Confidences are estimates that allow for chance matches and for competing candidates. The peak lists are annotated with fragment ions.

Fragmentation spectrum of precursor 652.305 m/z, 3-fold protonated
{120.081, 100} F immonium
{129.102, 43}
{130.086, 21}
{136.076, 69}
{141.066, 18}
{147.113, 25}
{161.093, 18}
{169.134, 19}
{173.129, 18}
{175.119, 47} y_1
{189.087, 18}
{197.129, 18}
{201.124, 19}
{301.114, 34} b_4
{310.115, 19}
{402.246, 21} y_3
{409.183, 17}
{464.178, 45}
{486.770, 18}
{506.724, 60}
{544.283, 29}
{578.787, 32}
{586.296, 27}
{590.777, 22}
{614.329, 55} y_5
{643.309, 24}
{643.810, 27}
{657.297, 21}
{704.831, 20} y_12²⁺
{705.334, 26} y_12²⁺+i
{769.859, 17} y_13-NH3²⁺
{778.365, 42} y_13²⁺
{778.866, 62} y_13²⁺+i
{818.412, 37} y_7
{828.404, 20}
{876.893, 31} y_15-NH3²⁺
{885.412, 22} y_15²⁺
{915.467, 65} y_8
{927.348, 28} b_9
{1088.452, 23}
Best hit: GGADVFVENLPGFPDNIR with a calcium ion in place of two protons (+37.947 Da) (unlocalised) - 0.90
From protein: Adipocyte plasma membrane-associated protein (APMAP, Q3T0E5)
Protein positions: 291-308
Neutral mass: 1953.893 Da

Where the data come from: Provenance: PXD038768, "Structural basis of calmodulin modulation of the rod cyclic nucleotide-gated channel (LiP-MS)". Taxonomy: Bos taurus. Enzyme used for proteolysis: trypsin. The spectra come from Orbitrap Exploris 480, and fragmentation was by HCD.